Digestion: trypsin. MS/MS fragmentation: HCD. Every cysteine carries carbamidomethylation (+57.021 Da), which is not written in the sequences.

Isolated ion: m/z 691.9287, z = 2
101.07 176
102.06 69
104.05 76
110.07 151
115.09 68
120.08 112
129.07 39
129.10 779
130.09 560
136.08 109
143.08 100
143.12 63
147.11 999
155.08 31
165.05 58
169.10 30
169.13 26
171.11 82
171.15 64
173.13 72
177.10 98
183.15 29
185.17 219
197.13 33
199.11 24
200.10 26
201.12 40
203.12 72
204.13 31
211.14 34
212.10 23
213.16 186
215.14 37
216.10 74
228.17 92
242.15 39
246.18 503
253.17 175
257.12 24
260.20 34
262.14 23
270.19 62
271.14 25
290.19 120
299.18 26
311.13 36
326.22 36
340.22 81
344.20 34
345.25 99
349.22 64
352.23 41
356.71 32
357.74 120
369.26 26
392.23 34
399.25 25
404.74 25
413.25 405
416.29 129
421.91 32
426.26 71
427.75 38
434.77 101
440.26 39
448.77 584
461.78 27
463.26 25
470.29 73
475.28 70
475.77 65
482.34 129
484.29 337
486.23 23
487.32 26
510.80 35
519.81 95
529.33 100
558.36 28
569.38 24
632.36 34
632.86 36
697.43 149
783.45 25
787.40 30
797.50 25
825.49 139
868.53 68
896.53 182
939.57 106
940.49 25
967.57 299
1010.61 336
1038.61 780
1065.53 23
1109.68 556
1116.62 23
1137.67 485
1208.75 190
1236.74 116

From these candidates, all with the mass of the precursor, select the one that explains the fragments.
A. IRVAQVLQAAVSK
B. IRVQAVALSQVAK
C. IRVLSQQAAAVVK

The answer is C, IRVLSQQAAAVVK.

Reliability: confident, 99%
Annotation: 147.11 is y1 +K, 246.18 is y2 +V, 345.25 is y3 +V, 416.29 is y4 +A, 487.32 is y5 +A, 558.36 is y6 +A, 270.19 is b2 +IR, 369.26 is b3 +V, 482.34 is b4 +L, 569.38 is b5 +S, 697.43 is b6 +Q, 349.22 is b6++, 825.49 is b7 +Q, 413.25 is b7++, 896.53 is b8 +A, 448.77 is b8++, 967.57 is b9 +A, 484.29 is b9++, 1038.61 is b10 +A, 519.81 is b10++, 1137.67 is b11 +V, 1236.74 is b12 +V, 129.10 is y1-H2O, 130.09 is y1-NH3, 228.17 is y2-H2O, 253.17 is b2-NH3, 352.23 is b3-NH3, 340.22 is b6-H2O++, 404.74 is b7-NH3++, 440.26 is b8-NH3++, 475.28 is b9-H2O++, 475.77 is b9-NH3++, 510.80 is b10-H2O++, 797.50 is a7, 868.53 is a8, 939.57 is a9, 1010.61 is a10, 1109.68 is a11, 1208.75 is a12, 115.09 is int. AA-CO, 143.08 is int. AA, 143.12 is int. AV-CO, 171.11 is int. AV, 173.13 is int. LS-CO, 185.17 is int. VL-CO, 200.10 is int. QA, 201.12 is int. LS, 213.16 is int. VL, 216.10 is int. SQ, 242.15 is int. AAV, 257.12 is int. QQ, 271.14 is int. QAA, 101.07 is imm Q